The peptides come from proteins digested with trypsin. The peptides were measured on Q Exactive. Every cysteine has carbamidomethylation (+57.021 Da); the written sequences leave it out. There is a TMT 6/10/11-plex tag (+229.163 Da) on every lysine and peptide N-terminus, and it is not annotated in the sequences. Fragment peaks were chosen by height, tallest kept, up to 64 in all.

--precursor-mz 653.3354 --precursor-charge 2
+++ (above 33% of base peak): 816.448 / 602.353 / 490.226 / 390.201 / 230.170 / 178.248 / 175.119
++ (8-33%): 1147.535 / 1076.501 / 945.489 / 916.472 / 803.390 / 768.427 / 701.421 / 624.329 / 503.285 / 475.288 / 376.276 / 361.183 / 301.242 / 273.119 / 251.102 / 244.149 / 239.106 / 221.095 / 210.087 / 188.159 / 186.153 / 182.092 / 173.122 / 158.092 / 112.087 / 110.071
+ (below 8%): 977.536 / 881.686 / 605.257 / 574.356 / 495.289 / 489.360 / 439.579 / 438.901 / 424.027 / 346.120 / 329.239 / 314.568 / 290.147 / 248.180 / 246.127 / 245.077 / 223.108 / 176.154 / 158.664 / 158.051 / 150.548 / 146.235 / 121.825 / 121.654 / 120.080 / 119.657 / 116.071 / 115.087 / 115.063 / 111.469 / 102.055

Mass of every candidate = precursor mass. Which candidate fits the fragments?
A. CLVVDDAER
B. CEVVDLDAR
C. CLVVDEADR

Select C (CLVVDEADR). b and y ions matched in the spectrum: 10 for A, 5 for B and 13 for C.

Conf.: 0.99
Fragment matches: {"102.055": "imm. E", "112.087": "imm. R-NH3", "158.092": "y1-NH3", "175.119": "y1", "230.170": "whole tag", "245.077": "int(DE)", "273.119": "y2-NH3", "290.147": "y2", "361.183": "y3", "390.201": "b1", "475.288": "a2", "490.226": "y4", "503.285": "b2", "574.356": "a3", "602.353": "b3", "605.257": "y5", "701.421": "b4", "803.390": "y7", "816.448": "b5", "916.472": "y8", "945.489": "b6"}